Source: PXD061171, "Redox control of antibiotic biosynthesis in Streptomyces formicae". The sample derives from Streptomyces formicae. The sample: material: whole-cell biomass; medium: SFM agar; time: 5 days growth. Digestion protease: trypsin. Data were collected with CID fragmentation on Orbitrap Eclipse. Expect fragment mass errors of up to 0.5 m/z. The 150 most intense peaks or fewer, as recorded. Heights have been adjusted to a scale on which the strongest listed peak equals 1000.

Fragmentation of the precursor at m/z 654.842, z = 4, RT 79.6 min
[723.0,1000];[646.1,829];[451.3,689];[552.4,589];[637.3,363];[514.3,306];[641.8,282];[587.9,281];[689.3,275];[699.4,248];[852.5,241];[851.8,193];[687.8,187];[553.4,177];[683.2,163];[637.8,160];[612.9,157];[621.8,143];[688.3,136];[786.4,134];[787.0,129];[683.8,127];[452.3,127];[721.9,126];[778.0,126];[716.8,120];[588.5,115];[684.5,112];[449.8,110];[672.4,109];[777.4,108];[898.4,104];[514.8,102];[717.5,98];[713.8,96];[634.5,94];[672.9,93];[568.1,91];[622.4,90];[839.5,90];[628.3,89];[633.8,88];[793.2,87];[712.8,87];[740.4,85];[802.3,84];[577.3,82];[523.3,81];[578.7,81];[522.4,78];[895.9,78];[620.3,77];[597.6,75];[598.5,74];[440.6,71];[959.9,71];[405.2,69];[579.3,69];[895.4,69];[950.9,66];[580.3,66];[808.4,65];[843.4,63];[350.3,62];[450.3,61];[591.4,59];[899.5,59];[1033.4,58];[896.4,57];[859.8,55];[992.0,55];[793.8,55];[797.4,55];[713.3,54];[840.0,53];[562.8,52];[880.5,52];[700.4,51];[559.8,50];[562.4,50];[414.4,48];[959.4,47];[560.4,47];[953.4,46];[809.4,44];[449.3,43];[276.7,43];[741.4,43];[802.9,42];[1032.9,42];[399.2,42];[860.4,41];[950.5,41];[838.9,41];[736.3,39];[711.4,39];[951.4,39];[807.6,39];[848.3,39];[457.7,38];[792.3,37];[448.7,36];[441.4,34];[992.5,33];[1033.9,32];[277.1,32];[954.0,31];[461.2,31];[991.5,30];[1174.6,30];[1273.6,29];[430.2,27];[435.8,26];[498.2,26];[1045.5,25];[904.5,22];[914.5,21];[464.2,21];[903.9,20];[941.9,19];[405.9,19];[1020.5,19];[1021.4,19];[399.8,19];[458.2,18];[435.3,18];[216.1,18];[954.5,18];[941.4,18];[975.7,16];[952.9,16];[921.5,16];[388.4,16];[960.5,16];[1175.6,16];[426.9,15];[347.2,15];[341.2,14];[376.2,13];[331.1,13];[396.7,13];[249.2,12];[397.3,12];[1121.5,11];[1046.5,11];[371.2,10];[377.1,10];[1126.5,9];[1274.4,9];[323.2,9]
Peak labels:
y1 +K(+304.21) 451.3
y2 +T 552.4
y3 +F 699.4
y5 +SQ 914.5
y8^2 +NDV 621.8
y9^2 +T 672.4
y10^2 +V 721.9
y11^2 +E 786.4
b2 +(+304.21)-GS 449.3
b4 +GA 577.3
b5 +Y 740.4
b6 +G 797.4
b7 +T 898.4
b8 +F 1045.5
b9 +E 1174.6
b9^2 587.9
b10 +V 1273.6
b10^2 637.3
b11^2 +T 687.8
b13^2 +ND 802.3
b7-H2O 880.5
b10-H2O^2 628.3
y1 isotope 452.3
y2 isotope 553.4
y3 isotope 700.4
b5 isotope 741.4
b7 isotope 899.5
b8 isotope 1046.5
b9 isotope 1175.6
b10 isotope 1274.4
Candidate sequences:
1. (+304.21)-GSGAYGTFEVTNDVSQFTK(+304.21), 99%
Calculated monoisotopic mass: 2615.3364 Da
Share of listed intensity explained: 31%
Bonds covered: 14 of 18
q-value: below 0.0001
Protein: Catalase (KY5_5164c, A0A291QEZ8)
Protein positions: 55-73
Protein's organism: Streptomyces formicae